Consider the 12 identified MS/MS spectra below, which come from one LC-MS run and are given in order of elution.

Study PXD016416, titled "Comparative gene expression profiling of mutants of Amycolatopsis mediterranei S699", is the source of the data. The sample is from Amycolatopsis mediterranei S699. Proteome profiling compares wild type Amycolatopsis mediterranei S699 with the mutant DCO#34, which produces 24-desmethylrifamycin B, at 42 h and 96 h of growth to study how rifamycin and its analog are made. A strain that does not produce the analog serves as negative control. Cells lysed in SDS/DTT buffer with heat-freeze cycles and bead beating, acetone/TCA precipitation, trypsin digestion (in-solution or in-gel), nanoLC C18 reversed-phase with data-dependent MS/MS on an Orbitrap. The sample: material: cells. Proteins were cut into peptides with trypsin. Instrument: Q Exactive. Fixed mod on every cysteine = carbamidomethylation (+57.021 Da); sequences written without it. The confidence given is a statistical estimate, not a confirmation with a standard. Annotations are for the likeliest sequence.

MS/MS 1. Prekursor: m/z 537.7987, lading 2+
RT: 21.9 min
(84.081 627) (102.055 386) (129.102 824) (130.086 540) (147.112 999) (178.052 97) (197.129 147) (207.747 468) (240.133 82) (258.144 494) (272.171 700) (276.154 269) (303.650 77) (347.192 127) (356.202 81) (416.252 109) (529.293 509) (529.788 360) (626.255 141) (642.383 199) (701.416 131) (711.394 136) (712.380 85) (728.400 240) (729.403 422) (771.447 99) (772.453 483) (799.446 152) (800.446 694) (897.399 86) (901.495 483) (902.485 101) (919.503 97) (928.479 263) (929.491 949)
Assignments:
147.112	y(1)+
276.154	y(2)+
347.192	y(3)+
728.400	b(8)+
799.446	b(9)+
928.479	b(10)+
129.102	y(1)-H2O+
130.086	y(1)-NH3+
258.144	y(2)-H2O+
771.447	a(9)+
84.081	immonium K-NH3
102.055	immonium E
Leading candidate: RVIGSAGSAEK
Certainty: high, 90%
Formula: C44H79N15O16; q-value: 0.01; Species: Amycolatopsis mediterranei

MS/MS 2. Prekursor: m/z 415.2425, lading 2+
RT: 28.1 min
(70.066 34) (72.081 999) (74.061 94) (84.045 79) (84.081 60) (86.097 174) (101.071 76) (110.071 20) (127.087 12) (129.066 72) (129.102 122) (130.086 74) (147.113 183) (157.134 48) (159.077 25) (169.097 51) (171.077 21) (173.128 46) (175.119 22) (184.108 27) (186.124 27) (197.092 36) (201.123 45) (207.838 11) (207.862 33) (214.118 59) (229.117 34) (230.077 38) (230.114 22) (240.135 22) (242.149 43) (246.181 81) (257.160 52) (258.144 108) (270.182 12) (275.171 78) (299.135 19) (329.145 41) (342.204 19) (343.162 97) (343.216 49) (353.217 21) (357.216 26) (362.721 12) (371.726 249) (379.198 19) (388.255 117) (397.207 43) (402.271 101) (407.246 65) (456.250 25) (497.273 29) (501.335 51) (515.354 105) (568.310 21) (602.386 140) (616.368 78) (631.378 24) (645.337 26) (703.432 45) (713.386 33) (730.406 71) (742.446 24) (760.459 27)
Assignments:
147.113	y(1)+
275.171	y(2)+
388.255	y(3)+
501.335	y(4)+
616.368	y(5)+
730.406	y(6)+
214.118	b(2)+
329.145	b(3)+
129.102	y(1)-H2O+
130.086	y(1)-NH3+
257.160	y(2)-H2O+
258.144	y(2)-NH3+
713.386	y(6)-NH3+
197.092	b(2)-NH3+
186.124	a(2)+
201.123	internal-DI-CO
229.117	internal-DI
230.077	internal-ND
242.149	internal-LQ
342.204	internal-DIL
343.162	internal-NDI
72.081	immonium V
84.045	immonium Q-NH3
84.081	immonium K-NH3
86.097	immonium L/I
101.071	immonium Q
Leading candidate: VNDILQK
Certainty: very high, 99%
Formula: C36H64N10O12; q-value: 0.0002; Species: Amycolatopsis mediterranei

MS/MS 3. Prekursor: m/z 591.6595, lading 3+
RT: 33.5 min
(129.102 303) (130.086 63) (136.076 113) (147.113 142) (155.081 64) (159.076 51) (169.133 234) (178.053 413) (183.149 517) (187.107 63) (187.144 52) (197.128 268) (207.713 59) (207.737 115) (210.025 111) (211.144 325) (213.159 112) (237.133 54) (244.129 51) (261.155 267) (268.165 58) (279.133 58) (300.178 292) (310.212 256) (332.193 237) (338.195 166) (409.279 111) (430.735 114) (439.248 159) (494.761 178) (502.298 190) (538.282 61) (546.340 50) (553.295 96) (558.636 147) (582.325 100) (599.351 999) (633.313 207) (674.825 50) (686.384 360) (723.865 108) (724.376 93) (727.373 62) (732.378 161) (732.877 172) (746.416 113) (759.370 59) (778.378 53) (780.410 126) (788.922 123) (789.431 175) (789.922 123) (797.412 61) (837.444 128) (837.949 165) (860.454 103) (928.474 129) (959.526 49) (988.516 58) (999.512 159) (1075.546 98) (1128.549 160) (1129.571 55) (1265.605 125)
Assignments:
147.113	y(1)+
261.155	y(2)+
332.193	y(3)+
502.298	y(5)+
599.351	y(6)+
300.178	y(6)++
686.384	y(7)+
928.474	y(9)+
999.512	y(10)+
1128.549	y(11)+
1265.605	y(12)+
633.313	y(12)++
732.378	y(14)++
788.922	y(15)++
837.444	y(16)++
558.636	y(16)+++
197.128	b(2)+
310.212	b(3)+
409.279	b(4)+
959.526	b(9)+
129.102	y(1)-H2O+
130.086	y(1)-NH3+
244.129	y(2)-NH3+
582.325	y(6)-NH3+
797.412	y(8)-NH3+
723.865	y(14)-NH3++
780.410	y(15)-NH3++
169.133	a(2)+
155.081	internal-PG
183.149	internal-PI-CO
211.144	internal-PI
213.159	internal-IV
237.133	internal-VH
268.165	internal-PGL
546.340	internal-PIVVH
732.877	y(14)++ isotope
789.431	y(15)++ isotope
837.949	y(16)++ isotope
Leading candidate: VPIVVHEANQSPGLANK
Certainty: very high, 99%
Formula: C78H129N23O24; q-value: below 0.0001; Species: Amycolatopsis mediterranei

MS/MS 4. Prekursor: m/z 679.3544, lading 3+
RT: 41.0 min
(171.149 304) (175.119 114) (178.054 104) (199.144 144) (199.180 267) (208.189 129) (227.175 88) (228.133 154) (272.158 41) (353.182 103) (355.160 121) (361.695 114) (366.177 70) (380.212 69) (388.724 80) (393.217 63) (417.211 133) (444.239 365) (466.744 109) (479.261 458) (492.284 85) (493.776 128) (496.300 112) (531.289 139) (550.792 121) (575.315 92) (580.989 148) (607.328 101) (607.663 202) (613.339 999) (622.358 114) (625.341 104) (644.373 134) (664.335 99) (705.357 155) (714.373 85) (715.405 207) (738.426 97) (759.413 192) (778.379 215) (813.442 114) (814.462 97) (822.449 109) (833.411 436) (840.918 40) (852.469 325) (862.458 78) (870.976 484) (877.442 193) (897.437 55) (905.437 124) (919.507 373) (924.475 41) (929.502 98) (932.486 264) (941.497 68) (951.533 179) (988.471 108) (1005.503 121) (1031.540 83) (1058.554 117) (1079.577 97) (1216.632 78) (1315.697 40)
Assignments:
393.217	y(3)+
492.284	y(4)+
664.335	y(6)+
778.379	y(7)+
877.442	y(8)+
1005.503	y(9)+
366.177	b(3)+
479.261	b(4)+
705.357	b(6)+
353.182	b(6)++
833.411	b(7)+
417.211	b(7)++
932.486	b(8)+
466.744	b(8)++
714.373	y(7)-CH4SO+
813.442	y(8)-CH4SO+
988.471	y(9)-NH3+
355.160	internal-PEQ
Leading candidate: HVEIPEQVVQVNGDVM(+15.99)VK
Certainty: very high, 99%
Formula: C88H146N24O29S; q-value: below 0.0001; Species: Amycolatopsis mediterranei
Likely co-fragmented peptide: VVPPGTGIVHQVNIEHLAR, charge 3, m/z 679.39; its peaks: y(1)+ 175.119, b(2)+ 199.144, y(4)+ 496.300, y(5)+ 625.341, y(6)+ 738.426, y(7)+ 852.469, y(8)+ 951.533

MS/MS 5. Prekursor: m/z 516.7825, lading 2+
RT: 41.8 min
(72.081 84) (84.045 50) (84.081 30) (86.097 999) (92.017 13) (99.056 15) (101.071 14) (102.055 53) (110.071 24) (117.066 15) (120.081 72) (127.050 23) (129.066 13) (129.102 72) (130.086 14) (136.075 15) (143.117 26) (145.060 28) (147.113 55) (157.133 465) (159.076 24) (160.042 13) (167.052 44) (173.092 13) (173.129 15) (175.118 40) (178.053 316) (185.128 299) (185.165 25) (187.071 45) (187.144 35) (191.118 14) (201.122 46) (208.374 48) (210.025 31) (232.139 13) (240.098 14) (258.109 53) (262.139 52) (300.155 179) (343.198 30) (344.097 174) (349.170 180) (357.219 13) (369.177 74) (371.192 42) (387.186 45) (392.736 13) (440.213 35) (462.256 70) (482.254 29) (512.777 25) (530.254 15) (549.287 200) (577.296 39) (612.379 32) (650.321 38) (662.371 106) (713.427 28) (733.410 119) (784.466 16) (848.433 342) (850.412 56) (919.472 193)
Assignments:
147.113	y(1)+
262.139	y(2)+
349.170	y(3)+
462.256	y(4)+
549.287	y(5)+
662.371	y(6)+
733.410	y(7)+
848.433	y(8)+
919.472	y(9)+
185.128	b(2)+
300.155	b(3)+
371.192	b(4)+
129.102	y(1)-H2O+
130.086	y(1)-NH3+
157.133	a(2)+
343.198	a(4)+
159.076	internal-AD-CO
173.129	internal-LS-CO
187.071	internal-AD
201.122	internal-LS
258.109	internal-ADA
387.186	internal-DALS
84.081	immonium K-NH3
86.097	immonium L/I
Leading candidate: LADALSISDK
Certainty: very high, 99%
Formula: C44H77N11O17; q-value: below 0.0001; Species: Amycolatopsis mediterranei

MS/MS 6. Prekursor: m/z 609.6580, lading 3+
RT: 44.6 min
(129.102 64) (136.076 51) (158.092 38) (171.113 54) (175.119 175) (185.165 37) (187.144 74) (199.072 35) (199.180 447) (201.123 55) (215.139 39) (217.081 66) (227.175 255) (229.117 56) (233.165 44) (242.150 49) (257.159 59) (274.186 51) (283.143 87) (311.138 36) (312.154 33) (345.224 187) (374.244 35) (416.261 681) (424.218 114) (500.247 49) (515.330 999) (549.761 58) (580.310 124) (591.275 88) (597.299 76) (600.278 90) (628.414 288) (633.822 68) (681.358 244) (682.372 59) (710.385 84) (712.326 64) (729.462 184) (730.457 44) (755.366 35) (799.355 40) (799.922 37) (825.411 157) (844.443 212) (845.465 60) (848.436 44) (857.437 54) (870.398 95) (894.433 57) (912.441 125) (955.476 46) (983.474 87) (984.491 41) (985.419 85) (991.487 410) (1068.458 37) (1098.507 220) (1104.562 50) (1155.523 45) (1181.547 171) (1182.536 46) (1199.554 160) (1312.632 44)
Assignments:
175.119	y(1)+
274.186	y(2)+
345.224	y(3)+
416.261	y(4)+
515.330	y(5)+
628.414	y(6)+
729.462	y(7)+
799.922	y(15)++
857.437	y(16)++
229.117	b(2)+
500.247	b(4)+
597.299	b(5)+
710.385	b(6)+
825.411	b(7)+
912.441	b(8)+
983.474	b(9)+
1098.507	b(10)+
549.761	b(10)++
1199.554	b(11)+
600.278	b(11)++
1312.632	b(12)+
158.092	y(1)-NH3+
257.159	y(2)-NH3+
848.436	y(16)-H2O++
894.433	b(8)-H2O+
1181.547	b(11)-H2O+
1182.536	b(11)-NH3+
591.275	b(11)-H2O++
201.123	a(2)+
171.113	internal-VA
187.144	internal-TL-CO
199.072	internal-DT-H2O
215.139	internal-TL
217.081	internal-DT
242.150	internal-VAA
Leading candidate: IDDRPIDSADTLVAAVR
Certainty: very high, 99%
Formula: C77H131N23O28; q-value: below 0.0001; Species: Amycolatopsis mediterranei
Likely co-fragmented peptide: ILFYTGVNYK, charge 2, m/z 609.33; its peaks: b(2)+ 227.175, b(3)+ 374.244, y(3)+ 424.218, y(5)+ 580.310, y(6)+ 681.358, y(8)+ 991.487

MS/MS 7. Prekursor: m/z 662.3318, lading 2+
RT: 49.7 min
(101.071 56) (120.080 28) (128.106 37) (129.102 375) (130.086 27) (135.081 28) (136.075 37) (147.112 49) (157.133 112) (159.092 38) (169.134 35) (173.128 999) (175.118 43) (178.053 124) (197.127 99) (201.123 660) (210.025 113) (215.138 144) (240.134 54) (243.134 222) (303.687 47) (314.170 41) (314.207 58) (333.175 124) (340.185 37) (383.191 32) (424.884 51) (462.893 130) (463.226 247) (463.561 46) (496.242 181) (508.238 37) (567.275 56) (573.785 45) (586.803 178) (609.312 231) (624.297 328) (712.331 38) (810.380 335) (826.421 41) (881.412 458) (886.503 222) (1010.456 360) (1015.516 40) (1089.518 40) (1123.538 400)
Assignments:
147.112	y(1)+
333.175	y(3)+
496.242	y(4)+
567.275	y(5)+
624.297	y(6)+
810.380	y(7)+
881.412	y(8)+
1010.456	y(9)+
1123.538	y(10)+
201.123	b(2)+
314.207	b(3)+
129.102	y(1)-H2O+
130.086	y(1)-NH3+
173.128	a(2)+
215.138	internal-IE-CO
243.134	internal-IE
314.170	internal-IEA
136.075	immonium Y
159.092	immonium W
Leading candidate: TVIEAWGAYGEK
Certainty: very high, 99%
Formula: C61H90N14O19; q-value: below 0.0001; Species: Amycolatopsis mediterranei

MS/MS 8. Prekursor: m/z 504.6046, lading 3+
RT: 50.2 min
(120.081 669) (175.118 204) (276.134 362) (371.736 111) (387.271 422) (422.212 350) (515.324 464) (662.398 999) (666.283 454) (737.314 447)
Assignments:
175.118	y(1)+
387.271	y(3)+
515.324	y(4)+
662.398	y(5)+
422.212	b(4)+
276.134	b(5)++
666.283	b(6)+
737.314	b(7)+
120.081	immonium F
Leading candidate: HANVEDAIFQLVR
Certainty: very high, 99%
Formula: C67H106N20O20; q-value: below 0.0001; Species: Amycolatopsis mediterranei

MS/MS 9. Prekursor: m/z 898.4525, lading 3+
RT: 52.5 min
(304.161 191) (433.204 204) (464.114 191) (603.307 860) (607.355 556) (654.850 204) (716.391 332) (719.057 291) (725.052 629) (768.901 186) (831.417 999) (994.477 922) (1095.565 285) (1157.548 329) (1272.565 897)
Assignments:
304.161	y(2)+
433.204	y(3)+
603.307	y(5)+
716.391	y(6)+
831.417	y(7)+
994.477	y(8)+
1157.548	y(9)+
1272.565	y(10)+
607.355	b(5)+
1095.565	b(9)+
654.850	b(11)++
768.901	b(13)++
Leading candidate: DKLIHPYLDVNLDYYDLGIEER
Certainty: very high, 99%
Formula: C123H185N29O39; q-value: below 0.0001; Species: Amycolatopsis mediterranei

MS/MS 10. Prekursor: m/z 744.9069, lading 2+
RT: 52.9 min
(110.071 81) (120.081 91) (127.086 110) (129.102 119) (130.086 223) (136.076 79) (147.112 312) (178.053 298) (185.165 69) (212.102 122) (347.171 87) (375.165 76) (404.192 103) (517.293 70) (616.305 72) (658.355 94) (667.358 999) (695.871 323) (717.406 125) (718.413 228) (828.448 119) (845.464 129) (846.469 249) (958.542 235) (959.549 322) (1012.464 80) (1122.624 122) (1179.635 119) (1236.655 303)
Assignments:
147.112	y(1)+
517.293	y(5)+
717.406	y(7)+
845.464	y(8)+
958.542	y(9)+
130.086	y(1)-NH3+
129.102	a(2)+
212.102	internal-GPG
375.165	internal-PGGY
616.305	internal-PGGYLQ
136.076	immonium Y
Leading candidate: VGPGGYLQSLADAIK
Certainty: high, 90%
Formula: C67H109N17O21; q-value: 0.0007; Species: Amycolatopsis mediterranei

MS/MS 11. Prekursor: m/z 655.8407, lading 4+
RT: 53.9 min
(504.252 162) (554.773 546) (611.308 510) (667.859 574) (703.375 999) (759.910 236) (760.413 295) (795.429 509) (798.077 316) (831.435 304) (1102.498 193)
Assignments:
504.252	y(8)++
554.773	y(9)++
611.308	y(10)++
667.859	y(11)++
703.375	y(12)++
759.910	y(13)++
795.429	y(14)++
831.435	y(22)+++
1102.498	b(11)+
760.413	y(13)++ isotope
Leading candidate: GATNTDRTDVAIALLTGFDDLERR
Certainty: high, 90%
Formula: C110H182N34O40; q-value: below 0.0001; Species: Amycolatopsis mediterranei

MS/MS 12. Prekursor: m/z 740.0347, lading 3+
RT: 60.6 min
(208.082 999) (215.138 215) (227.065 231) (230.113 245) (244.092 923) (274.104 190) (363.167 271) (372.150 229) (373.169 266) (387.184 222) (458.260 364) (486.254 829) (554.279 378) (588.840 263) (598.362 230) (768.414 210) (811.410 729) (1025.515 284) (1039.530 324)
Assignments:
215.138	b(2)+
387.184	b(4)+
486.254	b(5)+
811.410	b(8)+
1039.530	b(10)+
244.092	y(2)-H2O+
372.150	y(3)-H2O+
458.260	a(5)+
230.113	internal-TQ
274.104	internal-TGD
363.167	internal-YAQ
373.169	internal-TGDV
554.279	internal-PDLLD
Leading candidate: LTGDVPDLLDAAAYAQLTQEN
Certainty: high, 90%
Formula: C96H152N24O36; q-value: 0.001; Species: Amycolatopsis mediterranei